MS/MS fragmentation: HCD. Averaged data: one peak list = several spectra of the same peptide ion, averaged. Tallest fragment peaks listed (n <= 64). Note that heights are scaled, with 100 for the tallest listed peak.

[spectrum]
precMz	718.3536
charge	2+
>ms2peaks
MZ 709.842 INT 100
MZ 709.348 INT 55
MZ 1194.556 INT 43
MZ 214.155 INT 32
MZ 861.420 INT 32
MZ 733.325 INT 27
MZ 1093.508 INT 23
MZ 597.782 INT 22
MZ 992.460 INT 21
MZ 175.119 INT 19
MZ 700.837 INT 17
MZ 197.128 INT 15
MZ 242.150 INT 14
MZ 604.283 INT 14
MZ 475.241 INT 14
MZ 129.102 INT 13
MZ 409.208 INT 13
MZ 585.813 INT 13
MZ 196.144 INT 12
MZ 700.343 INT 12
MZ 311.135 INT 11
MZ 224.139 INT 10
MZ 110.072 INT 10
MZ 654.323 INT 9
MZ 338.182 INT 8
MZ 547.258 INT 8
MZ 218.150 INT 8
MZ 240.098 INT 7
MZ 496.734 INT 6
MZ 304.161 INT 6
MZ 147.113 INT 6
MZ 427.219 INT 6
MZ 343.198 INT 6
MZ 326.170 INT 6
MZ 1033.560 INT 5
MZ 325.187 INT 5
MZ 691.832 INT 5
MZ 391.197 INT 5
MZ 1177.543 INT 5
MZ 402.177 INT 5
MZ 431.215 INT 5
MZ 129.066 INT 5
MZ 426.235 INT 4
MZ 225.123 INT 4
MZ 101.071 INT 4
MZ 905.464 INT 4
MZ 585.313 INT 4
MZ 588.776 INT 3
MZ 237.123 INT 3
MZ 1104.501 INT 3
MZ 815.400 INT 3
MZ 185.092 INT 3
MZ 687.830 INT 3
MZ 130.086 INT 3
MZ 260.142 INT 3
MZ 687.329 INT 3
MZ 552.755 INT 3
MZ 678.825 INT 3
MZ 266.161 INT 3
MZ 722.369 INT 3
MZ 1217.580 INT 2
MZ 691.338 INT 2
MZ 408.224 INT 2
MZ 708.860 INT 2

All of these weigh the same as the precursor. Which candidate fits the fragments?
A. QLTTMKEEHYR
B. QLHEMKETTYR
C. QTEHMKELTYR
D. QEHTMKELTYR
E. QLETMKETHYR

Option A, QLTTMKEEHYR. In terms of matched b and y ions, the counts are 16 for A, 6 for B, 3 for C, 3 for D and 7 for E.

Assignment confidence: 99%
Annotated peaks:
- prec-NH3(2+), 709.842
- prec-H2O(2+), 709.348
- y9, 1194.556
- a2, 214.155
- y6, 861.420
- y5, 733.325
- y8, 1093.508
- y9(2+), 597.782
- y7, 992.460
- y1, 175.119
- b2, 242.150
- y4, 604.283
- y3, 475.241
- b2-H2O, 224.139
- imm(H), 110.072
- y10(2+), 654.323
- y2, 338.182
- y8(2+), 547.258
- y7(2+), 496.734
- b4-NH3, 427.219
- b3, 343.198
- b3-NH3, 326.170
- b3-H2O, 325.187
- y6(2+), 431.215
- b4-H2O, 426.235
- b2-NH3, 225.123
- a1, 101.071
- y9-H2O(2+), 588.776
- b7-NH3, 815.400
- internal-MK, 260.142